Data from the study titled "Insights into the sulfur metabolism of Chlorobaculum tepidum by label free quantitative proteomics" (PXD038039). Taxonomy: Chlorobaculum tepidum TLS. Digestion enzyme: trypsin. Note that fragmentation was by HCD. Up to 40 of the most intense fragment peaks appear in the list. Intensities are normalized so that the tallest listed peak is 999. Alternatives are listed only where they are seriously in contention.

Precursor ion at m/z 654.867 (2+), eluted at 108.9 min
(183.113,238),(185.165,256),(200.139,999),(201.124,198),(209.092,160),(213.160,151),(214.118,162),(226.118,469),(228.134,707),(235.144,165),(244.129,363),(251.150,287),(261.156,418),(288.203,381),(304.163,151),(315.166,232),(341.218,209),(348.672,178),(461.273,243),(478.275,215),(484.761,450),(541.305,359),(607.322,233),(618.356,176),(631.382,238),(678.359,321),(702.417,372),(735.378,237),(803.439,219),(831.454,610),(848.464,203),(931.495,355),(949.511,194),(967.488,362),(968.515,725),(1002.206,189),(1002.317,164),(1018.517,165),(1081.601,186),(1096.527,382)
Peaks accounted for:
261.156,y2
461.273,y4
631.382,y6
702.417,y7
831.454,y8
968.515,y9
484.761,y9(2+)
1081.601,y10
541.305,y10(2+)
228.134,b2
341.218,b3
478.275,b4
607.322,b5
678.359,b6
735.378,b7
848.464,b8
949.511,b9
244.129,y2-NH3
931.495,b9-H2O
200.139,a2
183.113,internal TV-H2O
201.124,internal TV
214.118,internal VN
251.150,internal LH
315.166,internal TVN
Candidate peptides:
* NLLHEAGITVNK (almost certain)
Molecular formula: C57H97N17O18
Explained intensity: 71%
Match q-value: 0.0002
Source protein: Serine hydroxymethyltransferase (glyA, Q8KC36)
Organism: Chlorobaculum tepidum
Measured neutral mass: 1307.719 Da
Residues the ladder does not order: N1-L2, N11-K12